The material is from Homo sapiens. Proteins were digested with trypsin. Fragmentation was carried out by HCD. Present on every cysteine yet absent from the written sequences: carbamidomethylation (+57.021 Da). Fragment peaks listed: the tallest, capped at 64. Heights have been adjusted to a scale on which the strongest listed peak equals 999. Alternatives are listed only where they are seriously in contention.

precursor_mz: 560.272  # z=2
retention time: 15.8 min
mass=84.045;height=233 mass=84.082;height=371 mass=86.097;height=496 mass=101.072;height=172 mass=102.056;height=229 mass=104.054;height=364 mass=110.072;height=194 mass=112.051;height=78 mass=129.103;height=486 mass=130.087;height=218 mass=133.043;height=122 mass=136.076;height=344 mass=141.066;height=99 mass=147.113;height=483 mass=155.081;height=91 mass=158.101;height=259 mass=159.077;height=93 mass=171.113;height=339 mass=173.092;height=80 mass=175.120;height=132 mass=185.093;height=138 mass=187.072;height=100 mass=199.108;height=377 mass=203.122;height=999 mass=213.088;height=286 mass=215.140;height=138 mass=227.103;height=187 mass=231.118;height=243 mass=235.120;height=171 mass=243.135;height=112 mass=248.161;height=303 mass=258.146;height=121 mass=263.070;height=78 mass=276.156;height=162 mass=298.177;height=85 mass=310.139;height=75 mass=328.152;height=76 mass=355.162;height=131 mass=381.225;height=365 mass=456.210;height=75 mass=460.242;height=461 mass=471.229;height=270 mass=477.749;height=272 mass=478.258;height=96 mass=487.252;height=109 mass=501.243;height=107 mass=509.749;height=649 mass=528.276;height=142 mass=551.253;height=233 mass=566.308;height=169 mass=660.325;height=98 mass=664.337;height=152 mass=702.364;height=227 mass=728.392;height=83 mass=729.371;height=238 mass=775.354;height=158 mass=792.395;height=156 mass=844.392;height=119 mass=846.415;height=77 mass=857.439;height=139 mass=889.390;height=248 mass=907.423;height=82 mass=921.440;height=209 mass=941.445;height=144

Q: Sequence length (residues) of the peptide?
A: Residues: 9.

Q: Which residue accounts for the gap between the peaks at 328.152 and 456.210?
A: The difference is 128.058, which corresponds to glutamine (Q), residue mass 128.059.

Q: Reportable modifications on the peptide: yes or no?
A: Reportable modification: yes; oxidation on M6.

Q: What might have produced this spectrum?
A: TPEQIM(ox)QEK (confident, 99%)

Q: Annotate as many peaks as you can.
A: 509.749 (y8++), 86.097 (L/I immonium), 129.103 (y1-H2O+), 147.113 (y1+), 199.108 (b2+), 84.082 (K-NH3 immonium), 104.054 (M immonium), 171.113 (a2+), 477.749 (y8-CH4SO++), 84.045 (E-H2O immonium), 551.253 (y4+), 102.056 (E immonium), 130.087 (y1-NH3+), 921.440 (y7+), 101.072 (Q immonium), 276.156 (y2+), 792.395 (y6+), 664.337 (y5+), 528.276 (parent-CH4SO++), 857.439 (y7-CH4SO+), 355.162 (internal PEQ), 258.146 (y2-H2O+), 844.392 (b7+), 487.252 (y4-CH4SO+), 728.392 (y6-CH4SO+), 328.152 (b3+), 310.139 (b3-H2O+), 456.210 (b4+)
Probable co-eluting peptide: MVNDAEPDTK, 2+, precursor 560.25. Ions: 231.118 (b2+), 248.161 (y2+), 460.242 (y4+), 660.325 (y6+), 775.354 (y7+), 889.390 (y8+)